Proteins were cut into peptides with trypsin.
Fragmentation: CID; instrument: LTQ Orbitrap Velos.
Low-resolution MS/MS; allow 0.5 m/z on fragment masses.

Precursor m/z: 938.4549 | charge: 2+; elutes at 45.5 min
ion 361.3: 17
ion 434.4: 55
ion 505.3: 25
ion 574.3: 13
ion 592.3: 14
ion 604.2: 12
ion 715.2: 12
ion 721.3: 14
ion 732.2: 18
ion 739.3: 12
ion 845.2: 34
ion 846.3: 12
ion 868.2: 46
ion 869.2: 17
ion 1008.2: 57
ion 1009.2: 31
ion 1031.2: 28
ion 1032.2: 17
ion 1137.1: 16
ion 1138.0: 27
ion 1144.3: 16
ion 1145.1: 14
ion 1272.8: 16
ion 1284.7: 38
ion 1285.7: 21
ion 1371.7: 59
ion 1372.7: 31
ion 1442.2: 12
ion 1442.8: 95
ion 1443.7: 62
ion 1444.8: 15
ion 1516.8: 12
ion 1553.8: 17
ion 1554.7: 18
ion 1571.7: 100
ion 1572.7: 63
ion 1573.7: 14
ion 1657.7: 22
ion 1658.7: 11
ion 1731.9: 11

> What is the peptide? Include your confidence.
1. [iTRAQ8plex]-EASFEYLQNEGER	0.99

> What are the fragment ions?
361.3 = y3 | 434.4 = b1 | 505.3 = b2 | 574.3 = b3-H2O | 592.3 = b3 | 604.2 = y5 | 715.2 = y6-NH3 | 721.3 = b4-H2O | 732.2 = y6 | 739.3 = b4 | 845.2 = y7 | 846.3 = y7 M+1 | 868.2 = b5 | 869.2 = b5 M+1 | 1008.2 = y8 | 1009.2 = y8 M+1 | 1272.8 = b8 | 1284.7 = y10 | 1285.7 = y10 M+1 | 1371.7 = y11 | 1372.7 = y11 M+1 | 1442.8 = y12 | 1443.7 = y12 M+1

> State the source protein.
Acetyl-CoA carboxylase 1 (Acaca, P11497, Rattus norvegicus), residues 1435 to 1447; number of other genes with the same peptide: 2.